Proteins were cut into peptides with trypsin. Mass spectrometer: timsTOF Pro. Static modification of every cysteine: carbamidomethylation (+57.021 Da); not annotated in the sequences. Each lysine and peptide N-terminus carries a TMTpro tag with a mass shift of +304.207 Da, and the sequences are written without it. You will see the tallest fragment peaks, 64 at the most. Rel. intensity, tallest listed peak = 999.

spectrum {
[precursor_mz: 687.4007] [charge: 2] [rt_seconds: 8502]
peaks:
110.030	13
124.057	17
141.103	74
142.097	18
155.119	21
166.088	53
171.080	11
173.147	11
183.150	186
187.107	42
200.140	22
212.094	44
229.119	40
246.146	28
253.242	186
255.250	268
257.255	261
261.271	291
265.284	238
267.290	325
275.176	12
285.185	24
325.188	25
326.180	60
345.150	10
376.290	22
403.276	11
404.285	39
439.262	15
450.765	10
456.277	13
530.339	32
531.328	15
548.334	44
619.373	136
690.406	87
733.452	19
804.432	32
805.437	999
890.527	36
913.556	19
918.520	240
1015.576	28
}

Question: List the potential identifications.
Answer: VGSAADIPINI
Confidence: 99%

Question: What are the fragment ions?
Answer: b6 = 805.437 | b7 = 918.520 | b4 = 619.373 | b5 = 690.406 | b3 = 548.334 | y2-NH3 = 229.119 | b1 = 404.285 | a7 = 890.527 | b8 = 1015.576 | y2 = 246.146 | PIN internal = 325.188 | a1 = 376.290 | y4-NH3 = 439.262 | y4 = 456.277